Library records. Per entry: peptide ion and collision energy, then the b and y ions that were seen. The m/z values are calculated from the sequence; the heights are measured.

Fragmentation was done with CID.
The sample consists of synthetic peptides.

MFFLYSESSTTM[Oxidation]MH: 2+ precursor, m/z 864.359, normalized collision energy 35
279.116 / 6% [b2]
287.117 / 1% [y2]
426.185 / 33% [b3]
434.153 / 14% [y3]
470.181 / 1% [y8 2+]
535.200 / 26% [y4]
539.269 / 16% [b4]
595.229 / 3% [y10 2+]
636.248 / 26% [y5]
651.771 / 1% [y11 2+]
702.332 / 31% [b5]
723.280 / 38% [y6]
725.305 / 23% [y12 2+]
789.364 / 12% [b6]
798.839 / 4% [y13 2+]
810.312 / 56% [y7]
918.407 / 15% [b7]
939.355 / 29% [y8]
1005.439 / 17% [b8]
1026.387 / 100% [y9]
1092.471 / 6% [b9]
1189.450 / 60% [y10]
1193.518 / 4% [b10]
1294.566 / 3% [b11]
1302.534 / 15% [y11]
1441.601 / 1% [b12]
1449.603 / 6% [y12]
1572.642 / 2% [b13]
1596.671 / 1% [y13]

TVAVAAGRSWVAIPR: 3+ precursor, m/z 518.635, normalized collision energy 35
175.119 / 4% [y1]
193.132 / 1% [y3 2+]
201.123 / 7% [b2]
272.160 / 7% [b3]
272.172 / 7% [y2]
278.184 / 3% [y5 2+]
363.716 / 3% [b8 2+]
371.224 / 7% [y6 2+]
371.229 / 7% [b4]
385.256 / 6% [y3]
407.233 / 1% [b9 2+]
442.266 / 4% [b5]
456.293 / 25% [y4]
492.791 / 4% [y8 2+]
500.272 / 44% [b10 2+]
513.303 / 1% [b6]
549.806 / 15% [b11 2+]
555.361 / 14% [y5]
556.820 / 13% [y10 2+]
570.325 / 1% [b7]
585.325 / 6% [b12 2+]
592.338 / 22% [y11 2+]
641.867 / 11% [b13 2+]
641.873 / 11% [y12 2+]
677.391 / 100% [y13 2+]
690.393 / 5% [b14 2+]
726.426 / 2% [b8]
741.441 / 1% [y6]
813.458 / 2% [b9]
828.473 / 2% [y7]
999.537 / 3% [b10]
1098.605 / 1% [b11]
1169.643 / 1% [b12]

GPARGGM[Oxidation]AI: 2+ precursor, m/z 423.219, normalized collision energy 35
132.102 / 9% [y1]
155.081 / 4% [b2]
203.139 / 35% [y2]
220.124 / 1% [b5 2+]
226.119 / 3% [b3]
248.635 / 1% [b6 2+]
322.153 / 16% [b7 2+]
346.181 / 14% [y7 2+]
350.174 / 6% [y3]
357.671 / 100% [b8 2+]
382.220 / 42% [b4]
394.708 / 9% [y8 2+]
407.196 / 2% [y4]
439.241 / 3% [b5]
464.217 / 7% [y5]
496.263 / 7% [b6]
620.318 / 9% [y6]
643.298 / 75% [b7]
691.356 / 18% [y7]
714.335 / 39% [b8]

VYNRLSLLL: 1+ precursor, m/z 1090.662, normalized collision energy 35
377.182 / 3% [b3]
445.302 / 3% [y4]
533.283 / 35% [b4]
558.386 / 4% [y5]
646.367 / 9% [b5]
714.487 / 10% [y6]
733.399 / 9% [b6]
828.530 / 14% [y7]
846.483 / 29% [b7]
959.567 / 100% [b8]
991.594 / 1% [y8]

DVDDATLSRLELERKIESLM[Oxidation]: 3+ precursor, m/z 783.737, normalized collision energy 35
279.137 / 4% [y2]
330.130 / 3% [b3]
366.169 / 3% [y3]
368.699 / 1% [y6 2+]
445.157 / 4% [b4]
446.750 / 5% [y7 2+]
487.233 / 2% [b9 2+]
495.212 / 2% [y4]
511.271 / 2% [y8 2+]
516.194 / 3% [b5]
543.775 / 2% [b10 2+]
567.813 / 12% [y9 2+]
608.296 / 4% [y5]
608.296 / 4% [b11 2+]
617.241 / 3% [b6]
632.334 / 2% [y10 2+]
664.838 / 2% [b12 2+]
688.876 / 2% [y11 2+]
729.360 / 8% [b13 2+]
730.325 / 3% [b7]
736.391 / 3% [y6]
766.927 / 7% [y12 2+]
807.410 / 7% [b14 2+]
810.443 / 10% [y13 2+]
817.357 / 2% [b8]
866.985 / 13% [y14 2+]
871.458 / 22% [b15 2+]
892.492 / 3% [y7]
917.509 / 26% [y15 2+]
928.000 / 42% [b16 2+]
953.027 / 28% [y16 2+]
973.458 / 3% [b9]
992.521 / 55% [b17 2+]
1010.541 / 15% [y17 2+]
1021.535 / 4% [y8]
1036.037 / 38% [b18 2+]
1068.054 / 72% [y18 2+]
1086.543 / 2% [b10]
1092.579 / 100% [b19 2+]
1117.589 / 1% [y19 2+]
1134.619 / 4% [y9]
1215.585 / 7% [b11]
1263.661 / 1% [y10]
1328.669 / 1% [b12]
1376.745 / 1% [y11]
1457.712 / 4% [b13]
1613.813 / 1% [b14]
1732.963 / 1% [y14]
1741.908 / 1% [b15]

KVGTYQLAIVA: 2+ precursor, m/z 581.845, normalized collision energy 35
189.123 / 13% [y2]
228.171 / 4% [b2]
275.155 / 1% [b5 2+]
285.192 / 1% [b3]
302.207 / 3% [y3]
339.184 / 1% [b6 2+]
373.245 / 2% [y4]
386.240 / 4% [b4]
431.245 / 2% [b8 2+]
486.329 / 2% [y5]
487.787 / 30% [b9 2+]
537.321 / 100% [b10 2+]
549.303 / 7% [b5]
614.387 / 1% [y6]
677.362 / 4% [b6]
777.451 / 1% [y7]
790.446 / 5% [b7]
861.483 / 14% [b8]
878.498 / 1% [y8]
935.520 / 1% [y9]
974.567 / 75% [b9]
1034.588 / 1% [y10]
1073.635 / 1% [b10]

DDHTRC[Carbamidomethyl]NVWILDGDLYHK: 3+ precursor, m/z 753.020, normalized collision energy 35
224.121 / 1% [y3 2+]
231.061 / 1% [b2]
235.088 / 1% [b4 2+]
280.663 / 1% [y4 2+]
284.172 / 4% [y2]
313.138 / 1% [b5 2+]
338.177 / 1% [y5 2+]
366.687 / 1% [y6 2+]
368.120 / 2% [b3]
393.153 / 1% [b6 2+]
424.201 / 2% [y7 2+]
447.235 / 5% [y3]
450.175 / 16% [b7 2+]
469.168 / 1% [b4]
480.743 / 5% [y8 2+]
499.709 / 36% [b8 2+]
537.285 / 5% [y9 2+]
560.319 / 13% [y4]
592.749 / 61% [b9 2+]
625.269 / 3% [b5]
630.325 / 10% [y10 2+]
649.291 / 100% [b10 2+]
675.346 / 6% [y5]
679.859 / 3% [y11 2+]
705.833 / 40% [b11 2+]
732.367 / 40% [y6]
763.346 / 9% [b12 2+]
785.299 / 1% [b6]
791.857 / 3% [b13 2+]
816.896 / 1% [y13 2+]
847.394 / 47% [y7]
849.370 / 24% [b14 2+]
894.946 / 1% [y14 2+]
899.342 / 4% [b7]
905.912 / 6% [b15 2+]
945.470 / 7% [y15 2+]
960.479 / 75% [y8]
987.444 / 12% [b16 2+]
998.411 / 28% [b8]
1055.974 / 10% [b17 2+]
1073.563 / 31% [y9]
1184.490 / 7% [b9]
1259.642 / 13% [y10]
1297.574 / 3% [b10]
1358.710 / 1% [y11]
1410.658 / 1% [b11]
1472.753 / 1% [y12]
1525.685 / 1% [b12]

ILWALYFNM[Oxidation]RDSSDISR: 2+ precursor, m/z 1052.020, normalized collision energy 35
375.235 / 62% [y3]
413.255 / 4% [b3]
468.231 / 2% [y8 2+]
484.292 / 18% [b4]
490.262 / 6% [y4]
577.294 / 8% [y5]
597.376 / 7% [b5]
664.326 / 100% [y6]
672.304 / 8% [y11 2+]
720.361 / 10% [b11 2+]
760.439 / 22% [b6]
779.353 / 31% [y7]
807.393 / 20% [b13 2+]
810.378 / 9% [y13 2+]
845.896 / 5% [y14 2+]
907.508 / 18% [b7]
921.448 / 11% [b15 2+]
935.454 / 13% [y8]
938.936 / 19% [y15 2+]
964.964 / 6% [b16 2+]
995.478 / 24% [y16 2+]
1021.551 / 90% [b8]
1082.490 / 4% [y9]
1168.586 / 11% [b9]
1324.687 / 9% [b10]
1343.601 / 19% [y11]
1439.714 / 48% [b11]
1506.664 / 4% [y12]
1526.746 / 3% [b12]
1613.778 / 3% [b13]
1619.748 / 2% [y13]
1728.805 / 50% [b14]
1841.889 / 4% [b15]
1928.921 / 9% [b16]

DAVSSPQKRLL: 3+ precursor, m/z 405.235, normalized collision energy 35
132.102 / 1% [y1]
187.071 / 16% [b2]
201.147 / 1% [y3 2+]
245.186 / 1% [y2]
265.195 / 1% [y4 2+]
286.140 / 7% [b3]
329.224 / 1% [y5 2+]
373.172 / 2% [b4]
377.750 / 1% [y6 2+]
401.287 / 1% [y3]
407.209 / 1% [b8 2+]
421.266 / 3% [y7 2+]
460.204 / 1% [b5]
464.782 / 100% [y8 2+]
485.259 / 1% [b9 2+]
514.317 / 85% [y9 2+]
529.382 / 1% [y4]
541.801 / 1% [b10 2+]
549.835 / 1% [y10 2+]
557.257 / 1% [b6]
657.441 / 1% [y5]
685.315 / 1% [b7]
754.493 / 1% [y6]
841.525 / 1% [y7]
928.557 / 1% [y8]

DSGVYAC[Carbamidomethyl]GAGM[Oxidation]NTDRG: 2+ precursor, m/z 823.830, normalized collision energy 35
232.140 / 1% [y2]
260.088 / 4% [b3]
347.167 / 6% [y3]
359.156 / 18% [b4]
419.180 / 1% [y8 2+]
448.215 / 8% [y4]
522.219 / 20% [b5]
527.706 / 6% [y10 2+]
562.258 / 18% [y5]
563.224 / 14% [y11 2+]
593.257 / 31% [b6]
644.756 / 76% [y12 2+]
694.290 / 13% [y13 2+]
709.293 / 19% [y6]
722.801 / 34% [y14 2+]
753.287 / 39% [b7]
766.315 / 100% [y7]
766.317 / 100% [y15 2+]
786.314 / 60% [b15 2+]
810.309 / 7% [b8]
837.352 / 19% [y8]
881.346 / 33% [b9]
894.373 / 67% [y9]
938.367 / 5% [b10]
1054.404 / 84% [y10]
1085.403 / 11% [b11]
1125.441 / 87% [y11]
1199.446 / 5% [b12]
1288.505 / 60% [y12]
1300.493 / 8% [b13]
1387.573 / 1% [y13]
1415.520 / 5% [b14]

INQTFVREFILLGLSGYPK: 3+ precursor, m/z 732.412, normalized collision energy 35
228.134 / 1% [b2]
232.629 / 1% [y4 2+]
244.166 / 24% [y2]
276.145 / 1% [y5 2+]
356.193 / 1% [b3]
361.198 / 1% [y7 2+]
407.229 / 21% [y3]
417.740 / 2% [y8 2+]
430.243 / 1% [b7 2+]
457.241 / 1% [b4]
464.250 / 35% [y4]
474.282 / 5% [y9 2+]
551.282 / 25% [y5]
568.298 / 13% [b9 2+]
604.309 / 5% [b5]
604.358 / 5% [y11 2+]
624.840 / 61% [b10 2+]
664.366 / 30% [y6]
668.879 / 8% [y12 2+]
681.382 / 79% [b11 2+]
721.388 / 100% [y7]
737.924 / 6% [b12 2+]
746.930 / 7% [y13 2+]
766.435 / 48% [b13 2+]
796.464 / 4% [y14 2+]
822.977 / 44% [b14 2+]
834.472 / 26% [y8]
859.478 / 4% [b7]
866.493 / 73% [b15 2+]
869.998 / 6% [y15 2+]
895.004 / 24% [b16 2+]
920.522 / 24% [y16 2+]
947.556 / 19% [y9]
984.551 / 16% [y17 2+]
988.521 / 2% [b8]
1025.062 / 8% [b18 2+]
1041.573 / 3% [y18 2+]
1060.640 / 4% [y10]
1135.589 / 5% [b9]
1207.708 / 1% [y11]
1248.674 / 9% [b10]
1336.751 / 1% [y12]
1361.758 / 4% [b11]
1474.842 / 2% [b12]
1531.863 / 1% [b13]
1789.001 / 1% [b16]